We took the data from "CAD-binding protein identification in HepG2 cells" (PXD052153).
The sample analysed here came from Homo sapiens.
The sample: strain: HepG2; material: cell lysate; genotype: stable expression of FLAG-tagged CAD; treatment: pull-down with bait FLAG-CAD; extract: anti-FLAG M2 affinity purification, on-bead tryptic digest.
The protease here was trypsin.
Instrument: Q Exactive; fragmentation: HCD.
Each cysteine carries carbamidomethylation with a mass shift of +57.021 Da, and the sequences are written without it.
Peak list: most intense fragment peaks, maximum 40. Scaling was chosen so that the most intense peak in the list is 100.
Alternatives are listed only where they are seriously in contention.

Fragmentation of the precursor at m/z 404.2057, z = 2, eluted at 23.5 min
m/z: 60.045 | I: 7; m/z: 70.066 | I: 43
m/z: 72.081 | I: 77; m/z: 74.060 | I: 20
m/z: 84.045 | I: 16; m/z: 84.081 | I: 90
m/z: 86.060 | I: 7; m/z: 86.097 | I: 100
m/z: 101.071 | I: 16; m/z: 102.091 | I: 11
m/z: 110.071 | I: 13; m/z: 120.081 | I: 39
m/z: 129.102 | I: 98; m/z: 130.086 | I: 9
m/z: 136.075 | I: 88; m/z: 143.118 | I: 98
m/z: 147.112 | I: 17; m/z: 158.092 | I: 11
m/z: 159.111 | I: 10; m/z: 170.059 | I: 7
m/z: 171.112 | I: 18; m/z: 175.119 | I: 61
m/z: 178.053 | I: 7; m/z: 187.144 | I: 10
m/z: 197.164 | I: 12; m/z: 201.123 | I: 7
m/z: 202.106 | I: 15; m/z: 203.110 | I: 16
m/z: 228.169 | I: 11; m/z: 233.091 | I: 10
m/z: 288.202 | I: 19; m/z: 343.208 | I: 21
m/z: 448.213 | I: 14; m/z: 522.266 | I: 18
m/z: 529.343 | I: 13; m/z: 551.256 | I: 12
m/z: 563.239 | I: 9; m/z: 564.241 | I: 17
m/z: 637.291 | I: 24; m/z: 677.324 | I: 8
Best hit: AVDFAER
Reliability: about even, 50%
What each peak is:
  175.119 y(1)
  522.266 y(4)
  637.291 y(5)
  171.112 b(2)
  158.092 y(1)-NH3
  143.118 a(2)
  72.081 immonium V
  84.045 immonium E-H2O
  120.081 immonium F